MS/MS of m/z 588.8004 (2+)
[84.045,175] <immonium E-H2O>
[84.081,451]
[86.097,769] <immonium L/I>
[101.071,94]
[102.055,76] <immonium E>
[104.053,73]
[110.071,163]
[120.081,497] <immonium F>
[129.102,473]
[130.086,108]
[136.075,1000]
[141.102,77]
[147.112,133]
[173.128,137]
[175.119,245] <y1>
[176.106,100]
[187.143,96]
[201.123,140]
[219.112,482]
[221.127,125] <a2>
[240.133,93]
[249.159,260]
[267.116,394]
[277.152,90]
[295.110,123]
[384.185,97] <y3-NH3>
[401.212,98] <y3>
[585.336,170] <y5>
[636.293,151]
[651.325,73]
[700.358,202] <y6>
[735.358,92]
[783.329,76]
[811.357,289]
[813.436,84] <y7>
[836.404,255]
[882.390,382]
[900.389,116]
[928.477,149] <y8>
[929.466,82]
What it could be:
1. FTDIDAIPER (high)
Bond coverage: 6 of 9
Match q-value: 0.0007
Protein match: Band 7 domain-containing protein (MEDL_5319, A0A8S3Q425)
Position in protein: 161-170
Organism: Mytilus edulis
Measured neutral mass: 1175.586 Da
Order not shown by the fragments: F1-T2, A6-I7, P8-E9

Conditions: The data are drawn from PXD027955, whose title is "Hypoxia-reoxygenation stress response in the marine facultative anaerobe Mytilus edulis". This sample is of Mytilus edulis origin. The sample: material: digestive gland mitochondria; extract: phosphoprotein enrichment; treatment: normoxic control. The protease used was trypsin. The data come from Q Exactive.